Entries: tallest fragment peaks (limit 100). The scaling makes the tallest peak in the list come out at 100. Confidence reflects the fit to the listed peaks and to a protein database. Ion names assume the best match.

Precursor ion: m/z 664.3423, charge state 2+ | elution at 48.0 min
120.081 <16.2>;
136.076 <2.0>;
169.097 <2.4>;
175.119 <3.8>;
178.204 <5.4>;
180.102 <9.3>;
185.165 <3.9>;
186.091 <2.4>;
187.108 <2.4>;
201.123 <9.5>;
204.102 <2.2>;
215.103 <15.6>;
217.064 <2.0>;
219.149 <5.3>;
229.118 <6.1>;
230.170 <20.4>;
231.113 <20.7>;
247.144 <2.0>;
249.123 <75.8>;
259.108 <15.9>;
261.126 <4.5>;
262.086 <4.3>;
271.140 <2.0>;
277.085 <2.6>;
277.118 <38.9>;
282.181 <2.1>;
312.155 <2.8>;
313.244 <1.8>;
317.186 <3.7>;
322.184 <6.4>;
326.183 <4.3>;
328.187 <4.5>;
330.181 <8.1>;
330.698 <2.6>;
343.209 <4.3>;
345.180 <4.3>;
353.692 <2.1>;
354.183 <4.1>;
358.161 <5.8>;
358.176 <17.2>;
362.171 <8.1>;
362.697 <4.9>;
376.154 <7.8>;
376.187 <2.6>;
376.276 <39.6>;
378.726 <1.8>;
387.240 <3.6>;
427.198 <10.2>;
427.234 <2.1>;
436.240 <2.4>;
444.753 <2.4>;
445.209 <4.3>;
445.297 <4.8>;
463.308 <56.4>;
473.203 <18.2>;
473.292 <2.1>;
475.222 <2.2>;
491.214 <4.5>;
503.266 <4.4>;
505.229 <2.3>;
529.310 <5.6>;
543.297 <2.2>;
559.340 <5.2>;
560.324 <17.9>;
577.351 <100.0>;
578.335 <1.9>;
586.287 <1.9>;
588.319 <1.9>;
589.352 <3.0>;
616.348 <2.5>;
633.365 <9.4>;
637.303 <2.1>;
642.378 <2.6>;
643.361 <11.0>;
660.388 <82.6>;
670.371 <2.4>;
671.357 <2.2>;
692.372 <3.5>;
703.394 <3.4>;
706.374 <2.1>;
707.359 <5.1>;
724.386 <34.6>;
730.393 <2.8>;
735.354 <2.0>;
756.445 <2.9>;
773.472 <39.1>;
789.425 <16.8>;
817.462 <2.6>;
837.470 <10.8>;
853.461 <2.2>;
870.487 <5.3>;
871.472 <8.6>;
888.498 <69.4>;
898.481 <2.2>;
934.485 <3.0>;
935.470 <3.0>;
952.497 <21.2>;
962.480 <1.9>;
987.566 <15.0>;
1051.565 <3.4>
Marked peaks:
y1+ +K[TMT6plex] 376.28
y2+ +S 463.31
y3+ +N 577.35
y4+ +M[Oxidation] 724.39
y4++ 362.70
y5+ +L 837.47
y6+ +D 952.50
y7+ +V 1051.57
b2+ +EF 277.12
b3+ +V 376.19
b4+ +D 491.21
y2-H2O+ 445.30
y3-H2O+ 559.34
y3-NH3+ 560.32
y4-CH4SO+ 660.39
y4-H2O+ 706.37
y4-NH3+ 707.36
y4-CH4SO++ 330.70
y4-H2O++ 353.69
y4-NH3++ 354.18
y5-CH4SO+ 773.47
y6-CH4SO+ 888.50
y6-H2O+ 934.49
y6-NH3+ 935.47
y7-CH4SO+ 987.57
b2-H2O+ 259.11
b3-H2O+ 358.18
b4-H2O+ 473.20
b5-H2O+ 586.29
a2+ 249.12
int. VD-CO 187.11
int. DL-CO 201.12
int. VD 215.10
int. FV-CO 219.15
int. DL 229.12
int. FV 247.14
int. LM[Oxidation] 261.13
int. M[Oxidation]N 262.09
int. VDL 328.19
int. FVD 362.17
int. DLM[Oxidation] 376.15
int. VDLM[Oxidation] 475.22
imm. F 120.08
cleaved tag 230.17
Peptide: EFVDLM[Oxidation]NSK[TMT6plex]
Confidence: 99%
Modified residues: oxidation on M6 and a TMT 6/10/11-plex tag on K9
Precursor mass error: +0.6 ppm
Cleavages seen: 7 of 8
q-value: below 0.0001
Protein match: Gamma-butyrobetaine dioxygenase (Bbox1, Q924Y0)
Protein positions: 316-324
Neutral mass: 1326.670 Da

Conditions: The material is from Mus musculus. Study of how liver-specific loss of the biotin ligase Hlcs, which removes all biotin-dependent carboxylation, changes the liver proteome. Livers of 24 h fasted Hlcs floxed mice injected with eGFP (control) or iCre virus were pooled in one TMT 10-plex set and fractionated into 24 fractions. Experimental condition: run type: fraction series; material: liver; genotype: Hlcs floxed; time: 24 h fasted; tmt mix: eGFP-injected control and iCre-injected Hlcs liver knockout; fraction: 23. Enzyme: trypsin. Note that the data were acquired on Orbitrap Fusion Lumos with HCD fragmentation.